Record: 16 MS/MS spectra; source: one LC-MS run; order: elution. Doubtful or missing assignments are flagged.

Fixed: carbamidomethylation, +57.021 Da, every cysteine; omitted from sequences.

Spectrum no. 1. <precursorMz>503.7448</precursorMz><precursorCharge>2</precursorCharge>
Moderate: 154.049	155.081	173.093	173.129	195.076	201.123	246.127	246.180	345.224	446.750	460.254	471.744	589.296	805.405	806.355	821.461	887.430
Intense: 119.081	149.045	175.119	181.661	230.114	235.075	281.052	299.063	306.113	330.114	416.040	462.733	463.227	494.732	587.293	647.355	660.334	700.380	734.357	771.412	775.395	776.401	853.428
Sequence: SM[+15.9949]AINGSGPR as its M+1 isotope
Estimated probability: 0.65
Observed mass: 1005.475 Da (M+1 peak)
Peaks accounted for: y1 at 175.12 | b2 at 235.08 | b3 at 306.11 | precursor-NH3^2 at 494.73 | y6 at 587.29 | y7 at 700.38 | y8 at 771.41

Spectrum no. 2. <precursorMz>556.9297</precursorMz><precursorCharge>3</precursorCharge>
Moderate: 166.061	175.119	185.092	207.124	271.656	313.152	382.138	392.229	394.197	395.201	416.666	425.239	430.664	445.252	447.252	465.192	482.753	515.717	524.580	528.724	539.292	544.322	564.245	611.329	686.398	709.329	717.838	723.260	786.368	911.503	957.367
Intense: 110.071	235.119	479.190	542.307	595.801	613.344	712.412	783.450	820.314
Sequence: PHEDPEDHVAPAAQR
Estimated probability: 0.99
Elemental formula: C70H105N23O25
Explained intensity: 63%
From protein: UPF0301 protein Rv0038 (Rv0038, P9WFK5)
Taxon: Mycobacterium tuberculosis
Observed mass: 1667.767 Da
Peaks accounted for: H immonium at 110.07 | y1 at 175.12 | a2 at 207.12 | b2 at 235.12 | y5^2 at 271.66 | HED internal at 382.14 | y8^2 at 425.24 | y4 at 445.25 | b4 at 479.19 | y9^2 at 482.75 | y14^3 at 524.58 | b9^2 at 528.72 | y5 at 542.31 | b10^2 at 564.25 | y11^2 at 595.80 | y6 at 613.34 | y13-NH3^2 at 709.33 | y7 at 712.41 | y13^2 at 717.84 | y14^2 at 786.37 | b7 at 820.31 | b8 at 957.37

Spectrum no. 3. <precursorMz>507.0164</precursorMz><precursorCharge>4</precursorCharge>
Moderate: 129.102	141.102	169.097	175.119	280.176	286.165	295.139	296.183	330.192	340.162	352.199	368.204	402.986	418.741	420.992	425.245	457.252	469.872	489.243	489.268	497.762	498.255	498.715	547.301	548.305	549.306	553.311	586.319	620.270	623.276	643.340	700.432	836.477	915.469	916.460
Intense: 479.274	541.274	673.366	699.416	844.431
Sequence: ARPSEPTNPTHHPISQVR as its M+1 isotope
Estimated probability: 0.90
Elemental formula: C86H138N30O27
Explained intensity: 19%
From protein: DUF6542 domain-containing protein (Rv1111c, O86351)
Taxon: Mycobacterium tuberculosis
Observed mass: 2024.036 Da (M+1 peak)
Peaks accounted for: y1 at 175.12 | y7^2 at 418.74 | b5 at 541.27 | y10^2 at 586.32 | y11^2 at 643.34 | y6 at 699.42 | y7 at 836.48 | b17-H2O^2 at 916.46

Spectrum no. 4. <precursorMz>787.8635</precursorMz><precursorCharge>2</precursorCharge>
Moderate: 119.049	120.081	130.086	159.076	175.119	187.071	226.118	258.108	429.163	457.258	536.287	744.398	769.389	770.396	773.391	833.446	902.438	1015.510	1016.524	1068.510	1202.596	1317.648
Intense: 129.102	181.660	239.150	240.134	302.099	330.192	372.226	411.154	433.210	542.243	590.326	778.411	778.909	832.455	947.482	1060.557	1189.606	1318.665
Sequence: DADAGELESWQPQK as its M+1 isotope
Estimated probability: 0.90
Elemental formula: C67H100N18O26
Explained intensity: 21%
From protein: Phosphoribosylglycinamide formyltransferase 2 (purT, P95197)
Taxon: Mycobacterium tuberculosis
Observed mass: 1573.712 Da (M+1 peak)
Peaks accounted for: y1-H2O at 129.10 | y1-NH3 at 130.09 | a2 at 159.08 | b2 at 187.07 | b3 at 302.10 | y3 at 372.23 | y6 at 773.39 | y7 at 902.44 | y8 at 1015.51

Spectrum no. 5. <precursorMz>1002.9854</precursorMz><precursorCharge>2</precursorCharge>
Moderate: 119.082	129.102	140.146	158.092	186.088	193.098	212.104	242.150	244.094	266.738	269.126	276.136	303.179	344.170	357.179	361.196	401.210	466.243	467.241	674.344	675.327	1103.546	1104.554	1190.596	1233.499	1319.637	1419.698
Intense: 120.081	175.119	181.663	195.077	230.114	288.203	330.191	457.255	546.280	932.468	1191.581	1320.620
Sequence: TQIDQVESTAGSLQ[+0.9840]GQWR
Estimated probability: 0.90
Elemental formula: C84H133N25O32
Explained intensity: 48%
From protein: ESAT-6-like protein EsxB (esxB, P9WNK5)
Taxon: Mycobacterium tuberculosis
Observed mass: 2003.956 Da
Peaks accounted for: y1-NH3 at 158.09 | y1 at 175.12 | GQ internal at 186.09 | b2-H2O at 212.10 | b2 at 230.11 | QI internal at 242.15 | DQ internal at 244.09 | y2-NH3 at 344.17 | QID internal at 357.18 | y2 at 361.20 | y4 at 546.28 | y5 at 675.33 | y8 at 932.47 | y10 at 1104.55 | y11 at 1191.58 | y12 at 1320.62 | y13 at 1419.70

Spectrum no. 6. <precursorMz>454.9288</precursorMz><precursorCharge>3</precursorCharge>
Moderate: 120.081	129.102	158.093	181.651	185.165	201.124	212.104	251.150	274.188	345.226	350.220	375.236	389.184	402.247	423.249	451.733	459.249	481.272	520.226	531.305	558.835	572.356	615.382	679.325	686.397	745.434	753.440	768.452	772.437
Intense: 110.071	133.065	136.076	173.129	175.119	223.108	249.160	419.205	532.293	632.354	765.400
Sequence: TVTVAHQLHLSR as its M+1 isotope
Estimated probability: 0.60
Observed mass: 1361.765 Da (M+1 peak)
Peaks accounted for: H immonium at 110.07 | y1-NH3 at 158.09 | a2 at 173.13 | y1 at 175.12 | b2 at 201.12 | y3 at 375.24 | y8^2 at 481.27 | y6 at 753.44

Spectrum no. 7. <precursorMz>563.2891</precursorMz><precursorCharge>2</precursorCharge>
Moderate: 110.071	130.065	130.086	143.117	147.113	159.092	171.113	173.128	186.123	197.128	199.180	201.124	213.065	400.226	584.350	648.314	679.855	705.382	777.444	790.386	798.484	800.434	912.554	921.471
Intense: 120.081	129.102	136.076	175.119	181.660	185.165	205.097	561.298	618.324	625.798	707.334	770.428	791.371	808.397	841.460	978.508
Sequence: FGIW[+3.9949]GGLSER
Estimated probability: 0.90
Elemental formula: C51H76N14O15
Explained intensity: 49%
From protein: Transcriptional regulator WhiB2 (whiB2, O53353)
Taxon: Mycobacterium tuberculosis
Observed mass: 1124.564 Da
Peaks accounted for: F immonium at 120.08 | GI-CO internal at 143.12 | W immonium at 159.09 | GI internal at 171.11 | LS-CO internal at 173.13 | y1 at 175.12 | LS internal at 201.12 | b2 at 205.10 | y5 at 561.30 | y6 at 618.32 | y7-H2O at 790.39 | y7-NH3 at 791.37 | y7 at 808.40 | y8 at 921.47 | y9 at 978.51

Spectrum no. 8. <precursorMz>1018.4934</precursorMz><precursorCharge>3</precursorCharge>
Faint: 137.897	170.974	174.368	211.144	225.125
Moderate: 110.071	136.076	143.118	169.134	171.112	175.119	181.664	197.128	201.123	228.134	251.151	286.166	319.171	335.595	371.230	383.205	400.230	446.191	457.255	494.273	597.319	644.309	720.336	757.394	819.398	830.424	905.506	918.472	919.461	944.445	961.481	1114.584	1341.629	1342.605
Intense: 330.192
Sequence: HLTYEIFGPPGTVADISYFDVNSEPQR as its M+1 isotope
Estimated probability: 0.90
Elemental formula: C139H202N34O44
Explained intensity: 23%
From protein: Siderophore export accessory protein MmpS4 (mmpS4, P9WJS9)
Taxon: Mycobacterium tuberculosis
Observed mass: 3052.458 Da (M+1 peak)
Peaks accounted for: H immonium at 110.07 | Y immonium at 136.08 | y1 at 175.12 | b2 at 251.15 | y3-NH3 at 383.21 | y3 at 400.23 | b5 at 644.31 | b6 at 757.39 | y8 at 944.45 | b8 at 961.48 | y11 at 1341.63 | y24-NH3^2 at 1342.61

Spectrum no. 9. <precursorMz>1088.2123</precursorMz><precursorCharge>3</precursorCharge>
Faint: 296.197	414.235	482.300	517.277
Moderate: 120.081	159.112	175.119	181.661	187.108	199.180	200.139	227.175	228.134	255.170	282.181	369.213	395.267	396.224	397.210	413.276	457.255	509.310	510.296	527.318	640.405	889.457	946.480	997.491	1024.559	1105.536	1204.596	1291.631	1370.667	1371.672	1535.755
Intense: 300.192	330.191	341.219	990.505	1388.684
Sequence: ALFGAEFANVQPHSGAQANAAVLHALMSPGER as its M+1 isotope
Estimated probability: 0.35
Observed mass: 3261.615 Da (M+1 peak)
Peaks accounted for: F immonium at 120.08 | y1 at 175.12 | y9 at 997.49 | b31-NH3^2 at 1535.76

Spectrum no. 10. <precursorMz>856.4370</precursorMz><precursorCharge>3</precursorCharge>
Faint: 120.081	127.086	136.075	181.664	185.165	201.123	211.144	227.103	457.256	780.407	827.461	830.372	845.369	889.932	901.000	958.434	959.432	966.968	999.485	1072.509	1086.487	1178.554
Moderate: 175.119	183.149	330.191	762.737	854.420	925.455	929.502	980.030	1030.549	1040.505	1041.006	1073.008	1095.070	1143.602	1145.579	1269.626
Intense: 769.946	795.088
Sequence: VLPIFM[+15.9949]AASQECINAALQDFRR as its M+1 isotope
Estimated probability: 0.60
Observed mass: 2566.289 Da (M+1 peak)
Peaks accounted for: F immonium at 120.08 | y1 at 175.12 | a2 at 185.17 | y14^2 at 854.42 | y15^2 at 889.93 | y16^2 at 925.46 | y18-CH4SO^2 at 1040.51 | y18-CH4SO^2+i at 1041.01 | y18^2 at 1072.51 | y18^2+i at 1073.01

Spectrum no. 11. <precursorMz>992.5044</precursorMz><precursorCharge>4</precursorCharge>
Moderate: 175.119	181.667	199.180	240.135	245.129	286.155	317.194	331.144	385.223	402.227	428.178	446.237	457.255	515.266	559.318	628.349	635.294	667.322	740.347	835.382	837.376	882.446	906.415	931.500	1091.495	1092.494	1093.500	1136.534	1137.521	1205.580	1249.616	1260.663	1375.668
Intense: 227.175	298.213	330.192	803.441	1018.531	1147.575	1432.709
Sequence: ILAMAQPDADGNRPDVVITEIGGTVGDIESQPFLEAAR as its M+1 isotope
Estimated probability: 0.90
Elemental formula: C171H277N47O59S
Explained intensity: 56%
From protein: CTP synthase (pyrG, P9WHK7)
Taxon: Mycobacterium tuberculosis
Observed mass: 3965.988 Da (M+1 peak)
Peaks accounted for: y1 at 175.12 | a2 at 199.18 | b2 at 227.18 | PF internal at 245.13 | b3 at 298.21 | y3 at 317.19 | MAQ internal at 331.14 | y7^2 at 402.23 | y4 at 446.24 | y5 at 559.32 | b6 at 628.35 | y7 at 803.44 | b17^2 at 882.45 | y8 at 931.50 | y9 at 1018.53 | y10 at 1147.58 | y11 at 1260.66 | y13 at 1432.71

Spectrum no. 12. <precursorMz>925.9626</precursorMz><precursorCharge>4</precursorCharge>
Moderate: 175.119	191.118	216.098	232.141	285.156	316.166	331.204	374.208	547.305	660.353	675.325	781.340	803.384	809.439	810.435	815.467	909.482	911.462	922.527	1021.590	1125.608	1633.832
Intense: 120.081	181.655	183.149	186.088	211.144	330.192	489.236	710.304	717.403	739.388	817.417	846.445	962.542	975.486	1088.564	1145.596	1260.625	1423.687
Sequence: TASASTTDLLAEHGLPPIDGDDAPFGEVIYVSAELK as its M+1 isotope
Estimated probability: 0.60
Observed mass: 3699.821 Da (M+1 peak)
Peaks accounted for: F immonium at 120.08 | y5 at 547.31 | y7 at 809.44 | y15-H2O^2 at 810.44 | y8 at 922.53 | y9 at 1021.59

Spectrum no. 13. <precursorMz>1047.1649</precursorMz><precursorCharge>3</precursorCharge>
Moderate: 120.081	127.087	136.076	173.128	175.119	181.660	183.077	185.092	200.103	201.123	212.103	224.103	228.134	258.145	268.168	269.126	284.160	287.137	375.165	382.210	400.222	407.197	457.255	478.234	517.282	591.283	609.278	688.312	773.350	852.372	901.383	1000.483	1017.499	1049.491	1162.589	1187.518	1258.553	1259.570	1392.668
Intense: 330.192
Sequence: AQSILDNQFYQTVATSLAGTQEYMAMEK as its M+1 isotope
Estimated probability: 0.90
Elemental formula: C136H212N34O47S2
Explained intensity: 48%
From protein: ATPase BagB (bagB, I6Y498)
Taxon: Mycobacterium tuberculosis
Observed mass: 3138.473 Da (M+1 peak)
Peaks accounted for: F immonium at 120.08 | Y immonium at 136.08 | SI-CO internal at 173.13 | b2-NH3 at 183.08 | b2 at 200.10 | SI internal at 201.12 | y2-H2O at 258.15 | b3-H2O at 269.13 | b3 at 287.14 | b4-H2O at 382.21 | b4 at 400.22 | y3 at 407.20 | y4 at 478.23 | y5 at 609.28 | y7 at 901.38 | b9-NH3 at 1000.48 | b9 at 1017.50 | y10 at 1187.52 | y11 at 1258.55 | b12-NH3 at 1392.67

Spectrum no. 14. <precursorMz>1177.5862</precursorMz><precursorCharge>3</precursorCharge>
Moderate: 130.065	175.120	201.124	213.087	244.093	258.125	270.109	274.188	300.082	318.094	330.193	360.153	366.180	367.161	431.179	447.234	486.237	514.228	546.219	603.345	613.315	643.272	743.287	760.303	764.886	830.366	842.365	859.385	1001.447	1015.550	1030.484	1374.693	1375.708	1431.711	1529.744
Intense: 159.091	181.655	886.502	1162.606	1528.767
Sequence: DSDLSNQVAAVTSLAWLTEPGPDFEPSVSLEVR as its M+1 isotope
Estimated probability: 0.90
Elemental formula: C155H241N39O55
Explained intensity: 77%
From protein: Valine--tRNA ligase (valS, P9WFS9)
Taxon: Mycobacterium tuberculosis
Observed mass: 3529.737 Da (M+1 peak)
Peaks accounted for: W immonium at 159.09 | y1 at 175.12 | LS internal at 201.12 | PD internal at 213.09 | AW internal at 258.13 | GPD internal at 270.11 | y2 at 274.19 | b3-H2O at 300.08 | b3 at 318.09 | PDF internal at 360.15 | PGPD internal at 367.16 | b4 at 431.18 | PGPDF internal at 514.23 | y5 at 603.35 | PGPDFE internal at 643.27 | b7-NH3 at 743.29 | b7 at 760.30 | y14^2 at 764.89 | b8-NH3 at 842.37 | b8 at 859.39 | y8 at 886.50 | b10 at 1001.45 | y9 at 1015.55 | y10 at 1162.61 | y12 at 1374.69 | y13 at 1431.71 | y14 at 1528.77

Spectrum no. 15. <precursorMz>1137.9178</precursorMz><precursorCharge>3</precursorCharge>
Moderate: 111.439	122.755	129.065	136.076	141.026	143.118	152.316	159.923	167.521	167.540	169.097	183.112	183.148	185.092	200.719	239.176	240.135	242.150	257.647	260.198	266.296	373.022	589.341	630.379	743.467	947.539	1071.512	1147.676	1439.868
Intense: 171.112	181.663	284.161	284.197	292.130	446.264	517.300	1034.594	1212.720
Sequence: VALVGDAGYCCSPLSGQGTSVALLGAYILAGELK as its M+1 isotope
Estimated probability: 0.90
Elemental formula: C150H244N38O48S2
Explained intensity: 42%
From protein: Uncharacterized protein Rv1260 (Rv1260, P9WM51)
Taxon: Mycobacterium tuberculosis
Observed mass: 3410.732 Da (M+1 peak)
Peaks accounted for: Y immonium at 136.08 | a2 at 143.12 | b2 at 171.11 | LGA internal at 242.15 | y2 at 260.20 | b3 at 284.20 | AGY internal at 292.13 | y4 at 446.26 | y5 at 517.30 | y6 at 630.38 | y7 at 743.47 | y10 at 1034.59 | y11 at 1147.68

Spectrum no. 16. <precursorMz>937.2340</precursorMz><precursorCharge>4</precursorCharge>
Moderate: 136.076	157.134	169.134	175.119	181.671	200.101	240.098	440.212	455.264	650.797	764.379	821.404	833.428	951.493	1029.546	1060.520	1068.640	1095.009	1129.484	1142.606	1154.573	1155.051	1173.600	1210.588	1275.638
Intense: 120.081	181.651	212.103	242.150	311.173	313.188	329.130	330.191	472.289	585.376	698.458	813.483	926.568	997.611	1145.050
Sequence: CPAPATTDSDILGALLAHGAADSTLEQAALDLLPTVR as its M+1 isotope
Estimated probability: 0.90
Elemental formula: C161H266N44O56S
Explained intensity: 50%
From protein: Amidophosphoribosyltransferase (purF, P9WHQ7)
Taxon: Mycobacterium tuberculosis
Observed mass: 3744.907 Da (M+1 peak)
Peaks accounted for: y1 at 175.12 | LGA internal at 242.15 | b3 at 329.13 | y4-NH3 at 455.26 | y4 at 472.29 | y5 at 585.38 | y6 at 698.46 | y7 at 813.48 | y8 at 926.57 | y9 at 997.61 | y10 at 1068.64 | b11 at 1129.48 | b24-H2O^2 at 1145.05 | b25^2 at 1210.59

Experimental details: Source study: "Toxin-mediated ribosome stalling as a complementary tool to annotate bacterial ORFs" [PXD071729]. Derived from Mycobacterium tuberculosis H37Rv. The proteins underwent trypsin digestion. Measurements were performed with Orbitrap Eclipse as the instrument.